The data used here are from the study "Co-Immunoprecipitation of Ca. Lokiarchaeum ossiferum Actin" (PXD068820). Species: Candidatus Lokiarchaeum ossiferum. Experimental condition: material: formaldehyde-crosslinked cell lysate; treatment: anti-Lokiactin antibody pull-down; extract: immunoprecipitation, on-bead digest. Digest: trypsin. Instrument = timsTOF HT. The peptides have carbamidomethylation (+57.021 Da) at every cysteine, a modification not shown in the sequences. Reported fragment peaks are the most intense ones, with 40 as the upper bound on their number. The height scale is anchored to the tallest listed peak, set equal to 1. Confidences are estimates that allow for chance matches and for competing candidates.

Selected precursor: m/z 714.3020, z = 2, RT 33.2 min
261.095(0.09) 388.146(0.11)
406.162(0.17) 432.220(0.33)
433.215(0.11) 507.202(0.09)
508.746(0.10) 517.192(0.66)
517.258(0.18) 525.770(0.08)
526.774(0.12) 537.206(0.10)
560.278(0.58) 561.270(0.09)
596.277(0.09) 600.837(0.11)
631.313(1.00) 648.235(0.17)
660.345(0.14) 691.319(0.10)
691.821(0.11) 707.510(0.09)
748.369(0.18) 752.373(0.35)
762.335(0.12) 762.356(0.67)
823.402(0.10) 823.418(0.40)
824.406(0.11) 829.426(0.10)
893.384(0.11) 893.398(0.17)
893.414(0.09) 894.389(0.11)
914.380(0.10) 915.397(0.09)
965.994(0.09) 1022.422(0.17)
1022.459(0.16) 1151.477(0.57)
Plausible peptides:
1. EFEEMMAQQER (99%)
PTMs: none; Formula: C58H90N16O22S2; Error: +2.6 ppm; Observed mass: 1426.589 Da; Residues whose order the peaks leave open: E1-F2, Q9-R11
Fragment matches: b3-H2O+ = 388.146, b3+ = 406.162, y3+ = 432.220, b4-H2O+ = 517.192, y4+ = 560.278, y5+ = 631.313, b5-H2O+ = 648.235, y6+ = 762.356, y7+ = 893.398, y9+ = 1151.477